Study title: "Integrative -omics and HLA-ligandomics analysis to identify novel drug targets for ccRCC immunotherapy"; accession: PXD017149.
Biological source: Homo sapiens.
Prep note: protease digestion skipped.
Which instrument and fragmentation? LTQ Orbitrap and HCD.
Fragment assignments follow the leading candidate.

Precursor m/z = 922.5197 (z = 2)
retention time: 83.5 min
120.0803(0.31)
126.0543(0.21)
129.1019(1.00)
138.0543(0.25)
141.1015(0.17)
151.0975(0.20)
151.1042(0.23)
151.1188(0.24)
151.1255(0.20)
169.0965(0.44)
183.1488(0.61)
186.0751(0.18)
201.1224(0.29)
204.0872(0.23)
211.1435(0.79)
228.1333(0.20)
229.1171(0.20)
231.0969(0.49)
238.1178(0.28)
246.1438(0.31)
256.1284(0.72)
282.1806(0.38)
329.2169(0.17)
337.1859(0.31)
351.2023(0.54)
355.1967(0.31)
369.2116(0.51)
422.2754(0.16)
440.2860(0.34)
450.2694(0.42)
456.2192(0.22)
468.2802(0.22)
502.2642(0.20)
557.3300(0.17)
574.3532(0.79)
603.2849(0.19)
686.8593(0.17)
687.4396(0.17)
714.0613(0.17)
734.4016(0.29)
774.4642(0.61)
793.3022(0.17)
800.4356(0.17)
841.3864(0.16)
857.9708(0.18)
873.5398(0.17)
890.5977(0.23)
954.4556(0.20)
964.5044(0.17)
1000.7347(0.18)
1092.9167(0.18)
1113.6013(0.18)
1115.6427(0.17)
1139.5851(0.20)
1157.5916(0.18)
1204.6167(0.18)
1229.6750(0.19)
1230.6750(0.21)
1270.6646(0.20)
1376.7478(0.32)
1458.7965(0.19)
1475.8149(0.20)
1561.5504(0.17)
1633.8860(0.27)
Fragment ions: [(246.14, "y2 +NL"), (574.35, "y5 +KSL"), (687.44, "y6 +L"), (774.46, "y7 +S"), (873.54, "y8 +V"), (1115.64, "y10 +NQ"), (1229.68, "y11 +N"), (1376.75, "y12 +F"), (1475.81, "y13 +V"), (1633.89, "y15 +AS"), (211.14, "b2 +LP"), (282.18, "b3 +A"), (369.21, "b4 +S"), (468.28, "b5 +V"), (1157.59, "b11"), (1270.66, "b12 +L"), (228.13, "y2-H2O"), (229.12, "y2-NH3"), (557.33, "y5-NH3"), (1458.80, "y13-NH3"), (351.20, "b4-H2O"), (450.27, "b5-H2O"), (954.46, "b9-NH3"), (1139.59, "b11-H2O"), (734.40, "b14-H2O++"), (183.15, "a2"), (440.29, "a5"), (141.10, "internal-PA-CO"), (169.10, "internal-PA"), (201.12, "internal-SL"), (238.12, "internal-PAS-H2O"), (256.13, "internal-PAS"), (329.22, "internal-SLK"), (355.20, "internal-PASV"), (456.22, "internal-NNQV"), (502.26, "internal-PASVF"), (120.08, "Imm-F"), (1230.68, "y11 iso1")]
Shortlist:
- LPASVFNNQVSLKSLNL	very strong, 99%
Mods: none | Calculated monoisotopic mass: 1843.0203 Da | Precursor mass error: +2.4 ppm | Explained intensity: 66% | Measured neutral mass: 1843.025 Da